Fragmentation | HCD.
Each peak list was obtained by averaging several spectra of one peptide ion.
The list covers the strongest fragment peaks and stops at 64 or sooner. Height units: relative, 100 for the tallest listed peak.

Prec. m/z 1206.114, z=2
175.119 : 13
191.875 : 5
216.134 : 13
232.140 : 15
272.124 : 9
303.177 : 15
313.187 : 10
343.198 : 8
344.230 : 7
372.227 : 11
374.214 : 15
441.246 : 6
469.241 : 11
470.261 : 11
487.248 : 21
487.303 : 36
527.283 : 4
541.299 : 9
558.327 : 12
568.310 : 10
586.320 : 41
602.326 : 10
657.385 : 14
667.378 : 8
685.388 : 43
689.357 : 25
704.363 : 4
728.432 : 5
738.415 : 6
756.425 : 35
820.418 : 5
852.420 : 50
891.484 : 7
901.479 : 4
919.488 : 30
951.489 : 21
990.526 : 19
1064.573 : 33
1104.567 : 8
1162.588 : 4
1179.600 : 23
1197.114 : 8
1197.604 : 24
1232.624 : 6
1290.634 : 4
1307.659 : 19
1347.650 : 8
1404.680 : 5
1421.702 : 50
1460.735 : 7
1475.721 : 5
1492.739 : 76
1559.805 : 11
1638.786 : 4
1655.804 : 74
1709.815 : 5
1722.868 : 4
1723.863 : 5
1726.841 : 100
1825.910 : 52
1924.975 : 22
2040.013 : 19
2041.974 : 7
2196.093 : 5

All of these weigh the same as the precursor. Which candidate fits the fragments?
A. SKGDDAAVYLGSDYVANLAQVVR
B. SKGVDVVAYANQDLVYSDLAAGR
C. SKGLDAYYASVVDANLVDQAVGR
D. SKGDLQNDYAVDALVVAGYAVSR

Candidate B, SKGVDVVAYANQDLVYSDLAAGR.

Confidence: 99%
Annotated peaks: 175.119 [y1], 216.134 [b2], 232.140 [y2], 272.124 [int. GVD], 303.177 [y3], 313.187 [int. LAAG], 344.230 [a4], 372.227 [b4], 374.214 [y4], 469.241 [b5-H2O], 487.248 [b5], 487.303 [y5], 558.327 [a6], 568.310 [b6-H2O], 586.320 [b6], 602.326 [y6], 657.385 [a7], 667.378 [b7-H2O], 685.388 [b7], 689.357 [y7], 728.432 [a8], 738.415 [b8-H2O], 756.425 [b8], 852.420 [y8], 891.484 [a9], 901.479 [b9-H2O], 919.488 [b9], 951.489 [y9], 990.526 [b10], 1064.573 [y10], 1104.567 [b11], 1162.588 [y22++], 1179.600 [y11], 1197.114 [precursor-H2O++], 1197.604 [precursor-NH3++], 1232.624 [b12], 1290.634 [y12-NH3], 1307.659 [y12], 1347.650 [b13], 1404.680 [y13-NH3], 1421.702 [y13], 1460.735 [b14], 1475.721 [y14-NH3], 1492.739 [y14], 1559.805 [b15], 1638.786 [y15-NH3], 1655.804 [y15], 1709.815 [y16-NH3], 1722.868 [b16], 1723.863 [b16 isotope], 1726.841 [y16], 1825.910 [y17], 2040.013 [y19], 2196.093 [y21]